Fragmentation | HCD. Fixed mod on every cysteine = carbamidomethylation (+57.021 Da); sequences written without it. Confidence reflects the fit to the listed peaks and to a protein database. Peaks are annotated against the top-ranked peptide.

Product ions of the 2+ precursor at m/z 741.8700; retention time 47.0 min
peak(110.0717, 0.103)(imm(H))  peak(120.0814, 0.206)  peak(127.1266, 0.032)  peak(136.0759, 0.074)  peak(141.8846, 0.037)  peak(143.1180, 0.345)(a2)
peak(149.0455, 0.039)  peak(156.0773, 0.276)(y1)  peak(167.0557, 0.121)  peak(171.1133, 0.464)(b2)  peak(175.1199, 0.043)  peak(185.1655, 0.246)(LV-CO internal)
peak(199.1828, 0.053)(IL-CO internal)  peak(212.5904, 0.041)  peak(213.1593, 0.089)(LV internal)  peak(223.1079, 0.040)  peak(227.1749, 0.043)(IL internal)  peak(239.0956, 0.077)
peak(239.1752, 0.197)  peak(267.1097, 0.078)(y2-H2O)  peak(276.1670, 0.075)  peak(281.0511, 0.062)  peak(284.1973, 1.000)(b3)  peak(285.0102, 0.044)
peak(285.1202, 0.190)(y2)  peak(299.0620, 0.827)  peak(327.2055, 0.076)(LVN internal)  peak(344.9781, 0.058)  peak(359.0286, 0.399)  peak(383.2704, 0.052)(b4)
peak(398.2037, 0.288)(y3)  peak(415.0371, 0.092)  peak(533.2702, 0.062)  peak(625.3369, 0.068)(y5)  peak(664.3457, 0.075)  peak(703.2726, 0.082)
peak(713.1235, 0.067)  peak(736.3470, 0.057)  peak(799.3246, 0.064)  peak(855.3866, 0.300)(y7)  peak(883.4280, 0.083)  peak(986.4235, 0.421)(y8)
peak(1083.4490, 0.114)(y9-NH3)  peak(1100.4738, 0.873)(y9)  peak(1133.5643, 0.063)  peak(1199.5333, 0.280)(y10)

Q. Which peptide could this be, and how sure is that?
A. GILVNMDDNIIEH, 99%

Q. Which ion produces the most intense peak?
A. Ion b3 is the peak at m/z 284.1973: the first 3 residues (GIL), charge 1+.